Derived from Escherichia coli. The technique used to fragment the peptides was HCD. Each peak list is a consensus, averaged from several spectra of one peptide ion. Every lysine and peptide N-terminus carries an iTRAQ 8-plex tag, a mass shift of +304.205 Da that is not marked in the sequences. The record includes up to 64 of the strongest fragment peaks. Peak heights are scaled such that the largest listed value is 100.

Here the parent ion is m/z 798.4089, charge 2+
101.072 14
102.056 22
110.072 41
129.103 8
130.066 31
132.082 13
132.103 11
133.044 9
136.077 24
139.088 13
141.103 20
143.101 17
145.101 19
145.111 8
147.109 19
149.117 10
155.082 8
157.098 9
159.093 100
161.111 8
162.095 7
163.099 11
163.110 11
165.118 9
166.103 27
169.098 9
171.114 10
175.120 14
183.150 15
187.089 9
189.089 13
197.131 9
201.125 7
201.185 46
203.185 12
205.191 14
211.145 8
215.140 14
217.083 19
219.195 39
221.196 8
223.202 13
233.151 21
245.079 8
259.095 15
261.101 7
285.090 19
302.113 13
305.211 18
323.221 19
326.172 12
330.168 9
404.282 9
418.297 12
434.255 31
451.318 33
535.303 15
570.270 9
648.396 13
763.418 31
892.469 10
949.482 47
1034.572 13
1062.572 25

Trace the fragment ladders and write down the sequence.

The precursor, m/z 798.4089 with charge state 2+, has neutral mass 1594.803 Da.

b series read N-terminus first; origin at a proton (1.007):
b1 434.255: +433.248 = E with the terminal +304.21
b2 535.303: +101.048 = T
b3 648.396: +113.093 = L/I
b4 763.418: +115.022 = D
b5 892.469: +129.051 = E
b6 949.482: +57.013 = G
b7 1062.572: +113.090 = L/I
MH+ less water exceeds the last b ion by 515.23, corresponding to a gap, left open

So far the sequence reads ETLDEGL(515.23 Da), with masses in place of the unread parts. Read L as L or I.

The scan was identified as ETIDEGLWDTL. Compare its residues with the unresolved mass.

515.23 Da is WDTL, whose residues add up to 515.238.
The peptide's calculated mass is 1594.803 Da.

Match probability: 99%
What each peak is: 102.056 [immonium E], 132.103 [y1], 159.093 [immonium W], 215.140 [y2-H2O], 233.151 [y2], 305.211 [tag ion], 330.168 [y3-H2O], 434.255 [b1], 535.303 [b2], 648.396 [b3], 763.418 [b4], 892.469 [b5], 949.482 [b6], 1034.572 [a7], 1062.572 [b7]